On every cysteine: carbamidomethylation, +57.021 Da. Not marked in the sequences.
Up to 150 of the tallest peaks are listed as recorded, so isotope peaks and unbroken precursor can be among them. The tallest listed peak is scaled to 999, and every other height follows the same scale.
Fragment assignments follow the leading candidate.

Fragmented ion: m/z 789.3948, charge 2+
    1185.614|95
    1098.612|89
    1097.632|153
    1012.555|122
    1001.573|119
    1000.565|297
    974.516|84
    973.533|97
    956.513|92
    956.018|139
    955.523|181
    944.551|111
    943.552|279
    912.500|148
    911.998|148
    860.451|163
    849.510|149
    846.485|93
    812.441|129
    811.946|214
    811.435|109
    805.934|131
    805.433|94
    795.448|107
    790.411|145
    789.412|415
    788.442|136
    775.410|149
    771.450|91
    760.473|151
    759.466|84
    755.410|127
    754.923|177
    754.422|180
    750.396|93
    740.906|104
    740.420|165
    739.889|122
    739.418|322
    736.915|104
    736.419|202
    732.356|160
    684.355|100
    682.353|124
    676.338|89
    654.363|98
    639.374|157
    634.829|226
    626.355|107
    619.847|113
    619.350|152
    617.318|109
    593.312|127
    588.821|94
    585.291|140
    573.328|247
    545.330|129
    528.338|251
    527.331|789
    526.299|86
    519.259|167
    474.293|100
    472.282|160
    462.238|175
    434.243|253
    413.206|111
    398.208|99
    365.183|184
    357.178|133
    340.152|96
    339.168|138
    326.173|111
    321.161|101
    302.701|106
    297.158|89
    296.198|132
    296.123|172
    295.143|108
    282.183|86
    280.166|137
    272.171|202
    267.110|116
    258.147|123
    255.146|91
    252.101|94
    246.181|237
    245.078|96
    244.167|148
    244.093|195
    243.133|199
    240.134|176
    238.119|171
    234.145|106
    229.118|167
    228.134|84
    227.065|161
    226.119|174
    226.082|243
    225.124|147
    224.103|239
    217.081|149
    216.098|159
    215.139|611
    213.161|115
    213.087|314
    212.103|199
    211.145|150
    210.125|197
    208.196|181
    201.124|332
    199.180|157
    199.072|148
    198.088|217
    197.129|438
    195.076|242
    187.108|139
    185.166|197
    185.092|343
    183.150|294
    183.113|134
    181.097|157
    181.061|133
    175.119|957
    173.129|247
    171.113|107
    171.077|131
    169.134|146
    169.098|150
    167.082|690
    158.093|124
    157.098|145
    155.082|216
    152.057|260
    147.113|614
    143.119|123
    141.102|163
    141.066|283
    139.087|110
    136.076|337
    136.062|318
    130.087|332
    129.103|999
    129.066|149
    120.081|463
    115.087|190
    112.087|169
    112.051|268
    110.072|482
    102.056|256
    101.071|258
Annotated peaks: 102.06 = a1, 129.10 = y1-H2O, 130.09 = y1-NH3, 147.11 = y1, 215.14 = a2, 225.12 = b2-H2O, 243.13 = b2, 246.18 = y2, 472.28 = y9 2+, 474.29 = y4, 545.33 = y5, 619.35 = y13-H3PO4 2+, 619.85 = y13-H3PO4 2+ iso1, 759.47 = y7, 846.49 = y8, 943.55 = y9, 944.55 = y9 iso1, 1000.57 = y10, 1001.57 = y10 iso1, 1097.63 = y11
ID: EIAS[Phospho]PGPSTLADIVK, 99%
PTMs: phosphorylation on S4
Molecular formula: C66H113N16O26P
Mass error: +0.1 ppm
Intensity explained: 18%
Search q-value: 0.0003
From protein: CCCH zinc finger and SMR domain-containing protein (NCU07418, Q7S1F5)
Location: 462-476
Species: Neurospora crassa
Order taken from the database: E1-I2, A3-S4, T9-L10, D12-I13

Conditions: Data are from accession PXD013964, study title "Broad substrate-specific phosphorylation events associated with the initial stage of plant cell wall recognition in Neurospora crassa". This one is from Neurospora crassa. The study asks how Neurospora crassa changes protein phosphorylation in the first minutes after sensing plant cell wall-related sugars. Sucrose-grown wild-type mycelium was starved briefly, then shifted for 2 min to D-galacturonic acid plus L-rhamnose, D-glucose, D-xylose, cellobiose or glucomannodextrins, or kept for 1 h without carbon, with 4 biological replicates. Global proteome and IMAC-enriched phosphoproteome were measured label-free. The sample: strain: FGSC 2489; genotype: wild type; medium: Vogel's salts, pre-grown on 2% sucrose; treatment: D-glucose; dose: 2 mM; time: 2 minute; extract: IMAC phosphopeptide enrichment. The peptides result from digestion with trypsin. Mass spectrometer: Q Exactive.